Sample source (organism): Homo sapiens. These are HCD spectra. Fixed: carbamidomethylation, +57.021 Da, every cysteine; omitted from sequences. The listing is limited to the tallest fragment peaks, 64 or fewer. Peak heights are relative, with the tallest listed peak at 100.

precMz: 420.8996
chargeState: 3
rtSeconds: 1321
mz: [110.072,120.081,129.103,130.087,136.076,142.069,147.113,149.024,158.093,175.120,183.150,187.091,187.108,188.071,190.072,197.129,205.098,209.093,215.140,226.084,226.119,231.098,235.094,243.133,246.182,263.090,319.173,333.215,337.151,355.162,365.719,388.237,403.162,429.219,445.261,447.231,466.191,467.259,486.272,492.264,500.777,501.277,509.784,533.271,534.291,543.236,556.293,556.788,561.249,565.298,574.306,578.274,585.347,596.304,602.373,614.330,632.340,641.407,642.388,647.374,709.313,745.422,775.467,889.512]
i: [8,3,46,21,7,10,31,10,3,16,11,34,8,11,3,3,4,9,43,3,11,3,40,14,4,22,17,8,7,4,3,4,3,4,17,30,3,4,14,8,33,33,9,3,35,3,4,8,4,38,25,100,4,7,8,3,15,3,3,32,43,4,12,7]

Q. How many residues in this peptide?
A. Length: 11 residues.

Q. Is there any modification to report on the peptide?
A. No modification to report.

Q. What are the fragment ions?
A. y1-H2O 129.103, y1-NH3 130.087, y1 147.113, a2 215.140, b2 243.133, y2 246.182, y3 333.215, y7++ 388.237, y8++ 445.261, y9-H2O++ 500.777, y9-H2O++ isotope 501.277, y9++ 509.784, y5 534.291, y10-H2O++ 565.298, y10++ 574.306, b5-H2O 596.304, y6 647.374, y7 775.467, y8 889.512

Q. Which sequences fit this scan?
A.
1) LEENKINSSVK (almost certain)

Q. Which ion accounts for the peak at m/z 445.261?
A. m/z 445.261 is y8++: the last 8 residues (NKINSSVK), charge 2+.